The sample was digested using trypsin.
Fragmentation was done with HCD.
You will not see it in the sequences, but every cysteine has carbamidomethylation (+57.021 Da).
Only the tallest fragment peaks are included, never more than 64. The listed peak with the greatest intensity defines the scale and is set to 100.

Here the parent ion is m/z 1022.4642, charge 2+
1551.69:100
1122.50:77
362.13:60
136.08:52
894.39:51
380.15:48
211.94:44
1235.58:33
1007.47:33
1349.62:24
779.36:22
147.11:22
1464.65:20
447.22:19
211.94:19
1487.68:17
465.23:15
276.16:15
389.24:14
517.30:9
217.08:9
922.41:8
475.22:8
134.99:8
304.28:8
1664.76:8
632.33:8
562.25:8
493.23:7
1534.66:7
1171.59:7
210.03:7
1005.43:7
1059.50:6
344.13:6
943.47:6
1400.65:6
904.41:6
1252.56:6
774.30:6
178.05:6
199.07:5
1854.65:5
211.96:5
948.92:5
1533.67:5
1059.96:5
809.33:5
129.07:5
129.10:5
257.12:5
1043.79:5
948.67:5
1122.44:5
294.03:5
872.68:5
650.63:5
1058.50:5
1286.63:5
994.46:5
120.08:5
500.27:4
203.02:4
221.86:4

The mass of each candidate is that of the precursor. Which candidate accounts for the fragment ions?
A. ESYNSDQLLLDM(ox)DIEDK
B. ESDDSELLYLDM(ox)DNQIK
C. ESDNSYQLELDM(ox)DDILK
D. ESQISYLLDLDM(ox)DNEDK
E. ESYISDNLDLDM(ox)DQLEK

E, sequence ESYISDNLDLDM(ox)DQLEK. b and y ions that find a matching peak: 5 for A, 2 for B, 2 for C, 2 for D and 19 for E.

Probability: 99%
Peak identities:
mz,ion
129.10,y1-H2O
136.08,immonium Y
147.11,y1
199.07,b2-H2O
217.08,b2
276.16,y2
362.13,b3-H2O
380.15,b3
389.24,y3
465.23,a4
475.22,b4-H2O
493.23,b4
500.27,y4-NH3
517.30,y4
562.25,b5-H2O
632.33,y5
779.36,y6
809.33,b7
894.39,y7
904.41,b8-H2O
922.41,b8
943.47,y8-CH4SO
1007.47,y8
1058.50,y9-CH4SO
1059.50,y9-CH4SO 13C
1122.50,y9
1171.59,y10-CH4SO
1235.58,y10
1349.62,y11
1400.65,y12-CH4SO
1464.65,y12
1487.68,y13-CH4SO
1533.67,y13-H2O
1534.66,y13-NH3
1551.69,y13
1664.76,y14